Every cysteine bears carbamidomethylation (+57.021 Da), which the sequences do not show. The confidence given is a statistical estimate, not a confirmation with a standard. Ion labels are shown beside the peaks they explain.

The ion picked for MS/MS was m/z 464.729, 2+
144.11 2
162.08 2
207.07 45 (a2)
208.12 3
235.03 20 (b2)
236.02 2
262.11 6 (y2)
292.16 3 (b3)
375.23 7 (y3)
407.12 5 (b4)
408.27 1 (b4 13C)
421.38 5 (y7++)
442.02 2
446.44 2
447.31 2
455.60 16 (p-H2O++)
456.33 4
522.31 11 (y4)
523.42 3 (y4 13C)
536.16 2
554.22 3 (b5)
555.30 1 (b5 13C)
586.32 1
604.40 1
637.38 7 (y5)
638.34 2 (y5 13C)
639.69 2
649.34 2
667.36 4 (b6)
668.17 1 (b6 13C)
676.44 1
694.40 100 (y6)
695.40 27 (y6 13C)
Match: SFGDFISR
Est. probability: 99%
PTMs: none
Theoretical neutral mass: 927.4450 Da
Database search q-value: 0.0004
Source protein: Peptidoglycan DL-endopeptidase CwlO (cwlO, P40767)
Location: 146-153
Measured neutral mass: 927.443 Da

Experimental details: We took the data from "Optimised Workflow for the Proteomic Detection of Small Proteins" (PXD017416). Origin (species): Bacillus subtilis subsp. subtilis str. 168. Sample conditions: strain: 168 trp+; material: cells (intracellular proteins); extract: Lys-C digest; method: LTQ Orbitrap Elite, CID. Spectra were acquired by CID fragmentation. Fragment tolerance: 0.5 m/z.